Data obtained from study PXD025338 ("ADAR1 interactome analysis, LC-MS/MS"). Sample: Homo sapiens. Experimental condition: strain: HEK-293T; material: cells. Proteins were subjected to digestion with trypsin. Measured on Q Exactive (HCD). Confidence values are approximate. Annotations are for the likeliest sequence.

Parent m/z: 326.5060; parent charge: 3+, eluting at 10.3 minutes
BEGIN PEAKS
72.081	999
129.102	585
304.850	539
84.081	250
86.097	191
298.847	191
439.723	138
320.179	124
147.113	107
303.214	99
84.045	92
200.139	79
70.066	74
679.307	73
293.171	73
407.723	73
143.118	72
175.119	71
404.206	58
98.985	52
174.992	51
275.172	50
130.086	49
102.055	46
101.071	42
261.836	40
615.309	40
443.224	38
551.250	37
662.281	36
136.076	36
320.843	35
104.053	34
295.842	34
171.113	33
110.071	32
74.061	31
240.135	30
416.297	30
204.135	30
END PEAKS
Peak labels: 147.113 is y1; 74.061 is y1(2+); 551.250 is y5; 679.307 is y6; 404.206 is y7(2+); 439.723 is y8(2+); 171.113 is b2; 129.102 is y1-H2O; 130.086 is y1-NH3; 615.309 is y6-CH4SO; 662.281 is y6-NH3; 407.723 is y8-CH4SO(2+); 143.118 is a2; 443.224 is int AKQD; 72.081 is immonium V; 84.045 is immonium Q-NH3; 84.081 is immonium K-NH3; 101.071 is immonium Q; 104.053 is immonium M
Top candidate: VAKQDAAM(ox)K
Probability: 90%
PTMs: oxidation on M8; Formula: C40H72N12O14S; Matched intensity: 59%; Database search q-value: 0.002; Protein: Double-stranded RNA-specific adenosine deaminase (ADAR, P55265); Location: 556-564